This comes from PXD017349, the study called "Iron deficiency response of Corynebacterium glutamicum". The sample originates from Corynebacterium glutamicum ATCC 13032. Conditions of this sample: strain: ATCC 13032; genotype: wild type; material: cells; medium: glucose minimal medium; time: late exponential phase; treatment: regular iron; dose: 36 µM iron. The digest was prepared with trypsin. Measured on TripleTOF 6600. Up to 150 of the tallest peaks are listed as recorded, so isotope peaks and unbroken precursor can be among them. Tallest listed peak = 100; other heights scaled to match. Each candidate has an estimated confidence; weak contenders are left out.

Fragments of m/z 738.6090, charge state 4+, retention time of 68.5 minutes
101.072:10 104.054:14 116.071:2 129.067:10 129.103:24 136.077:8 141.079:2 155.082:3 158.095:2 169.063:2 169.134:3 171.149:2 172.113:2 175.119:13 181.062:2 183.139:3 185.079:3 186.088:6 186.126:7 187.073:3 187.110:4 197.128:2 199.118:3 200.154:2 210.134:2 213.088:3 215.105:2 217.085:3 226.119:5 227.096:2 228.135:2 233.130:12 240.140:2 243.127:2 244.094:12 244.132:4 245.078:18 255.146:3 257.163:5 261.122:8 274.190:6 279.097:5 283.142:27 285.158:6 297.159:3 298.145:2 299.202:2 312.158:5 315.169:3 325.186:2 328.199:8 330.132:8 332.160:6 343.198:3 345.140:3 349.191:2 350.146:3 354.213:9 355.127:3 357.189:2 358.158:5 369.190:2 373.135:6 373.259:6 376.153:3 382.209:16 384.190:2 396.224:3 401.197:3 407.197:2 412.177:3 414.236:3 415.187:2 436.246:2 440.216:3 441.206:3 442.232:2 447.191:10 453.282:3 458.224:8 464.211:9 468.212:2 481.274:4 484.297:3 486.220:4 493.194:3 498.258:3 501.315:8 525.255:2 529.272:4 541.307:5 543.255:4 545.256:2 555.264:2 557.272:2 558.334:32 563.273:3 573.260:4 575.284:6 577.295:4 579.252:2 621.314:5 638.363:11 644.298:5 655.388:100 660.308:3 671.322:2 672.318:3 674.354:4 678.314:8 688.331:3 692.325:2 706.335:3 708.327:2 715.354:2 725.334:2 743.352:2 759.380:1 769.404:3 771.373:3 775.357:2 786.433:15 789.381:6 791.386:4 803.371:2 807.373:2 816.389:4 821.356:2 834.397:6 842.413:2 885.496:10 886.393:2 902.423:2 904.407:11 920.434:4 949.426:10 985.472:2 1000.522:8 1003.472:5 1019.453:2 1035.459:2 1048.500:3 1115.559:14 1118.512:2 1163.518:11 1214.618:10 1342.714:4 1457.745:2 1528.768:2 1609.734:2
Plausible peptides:
  GADELGKYDVDPYADKVDDVMPGQVVR - confident, 99%
Formula: C128H199N33O45S | Mass error: +1.7 ppm | Bond coverage: 22 of 26 | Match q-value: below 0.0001 | Source protein: Ribosome hibernation promoting factor (hpf, Q8NSB7) | Location: 140-166 | Organism: Corynebacterium glutamicum
Ions assigned:
| m/z | ion |
|---|---|
| 101.072 | a2 |
| 104.054 | imm M |
| 129.067 | b2 |
| 136.077 | imm Y |
| 155.082 | int. PG |
| 158.095 | y1-NH3 |
| 175.119 | y1 |
| 186.088 | int. GQ |
| 186.126 | int. GK |
| 187.073 | int. AD |
| 213.088 | int. DP |
| 215.105 | int. DV |
| 228.135 | int. QV |
| 233.130 | int. PY-CO |
| 244.094 | b3 |
| 244.132 | int. DK |
| 245.078 | int. DE |
| 257.163 | y2-NH3 |
| 261.122 | int. PY |
| 274.190 | y2 |
| 279.097 | int. YD |
| 283.142 | int. PGQ |
| 285.158 | int. GQV |
| 312.158 | int. VDP |
| 328.199 | y6^2 |
| 330.132 | int. DVD |
| 332.160 | int. PYA |
| 343.198 | int. DKV |
| 345.140 | a4 |
| 355.127 | b4-H2O |
| 358.158 | int. DEL |
| 373.135 | b4 |
| 373.259 | y3 |
| 376.153 | int. DPY |
| 382.209 | int. PGQV |
| 414.236 | int. ADKV |
| 458.224 | a5 |
| 464.211 | int. GKYD |
| 468.212 | b5-H2O |
| 481.274 | int. PGQVV |
| 484.297 | y4-NH3 |
| 486.220 | b5 |
| 493.194 | int. YDVD |
| 501.315 | y4 |
| 541.307 | y5-NH3 |
| 558.334 | y5 |
| 573.260 | b11-H2O^2 |
| 575.284 | int. PYADK |
| 638.363 | y6-NH3 |
| 655.388 | y6 |
| 674.354 | int. PYADKV |
| 769.404 | y7-NH3 |
| 786.433 | y7 |
| 816.389 | b8-H2O |
| 834.397 | b8 |
| 885.496 | y8 |
| 949.426 | b9 |
| 1000.522 | y9 |
| 1048.500 | b10 |
| 1115.559 | y10 |
| 1163.518 | b11 |
| 1214.618 | y11 |
| 1342.714 | y12 |
| 1457.745 | y13 |
| 1528.768 | y14 |